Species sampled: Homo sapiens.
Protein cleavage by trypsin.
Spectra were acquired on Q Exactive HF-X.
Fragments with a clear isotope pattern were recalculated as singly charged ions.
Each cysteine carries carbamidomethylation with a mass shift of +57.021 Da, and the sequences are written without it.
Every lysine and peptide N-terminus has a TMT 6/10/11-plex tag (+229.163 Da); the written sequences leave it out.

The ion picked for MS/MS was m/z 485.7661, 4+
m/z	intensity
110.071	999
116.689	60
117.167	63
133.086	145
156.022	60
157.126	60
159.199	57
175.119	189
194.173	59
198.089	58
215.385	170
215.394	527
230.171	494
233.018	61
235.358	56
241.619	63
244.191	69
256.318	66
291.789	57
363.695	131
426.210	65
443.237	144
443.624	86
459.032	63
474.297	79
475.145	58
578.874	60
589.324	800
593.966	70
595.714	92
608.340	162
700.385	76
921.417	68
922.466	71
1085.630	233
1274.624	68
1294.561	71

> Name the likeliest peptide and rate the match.
MLDHEGKEVPGNR
ID confidence: 0.99
Alternatives: -

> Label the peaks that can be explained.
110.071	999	imm(H)
116.689	60	?
117.167	63	?
133.086	145	?
156.022	60	?
157.126	60	?
159.199	57	?
175.119	189	y(1)
194.173	59	?
198.089	58	?
215.385	170	?
215.394	527	?
230.171	494	cleaved tag
233.018	61	?
235.358	56	?
241.619	63	?
244.191	69	?
256.318	66	?
291.789	57	?
363.695	131	b(4)++
426.210	65	y(4)-NH3
443.237	144	y(4)
443.624	86	?
459.032	63	?
474.297	79	b(2)
475.145	58	?
578.874	60	?
589.324	800	b(3)
593.966	70	?
595.714	92	?
608.340	162	?
700.385	76	?
921.417	68	?
922.466	71	?
1085.630	233	y(8)
1274.624	68	?
1294.561	71	?

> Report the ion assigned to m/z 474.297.
m/z 474.297 corresponds to b(2), i.e. the first 2 residues (ML), charge 1+.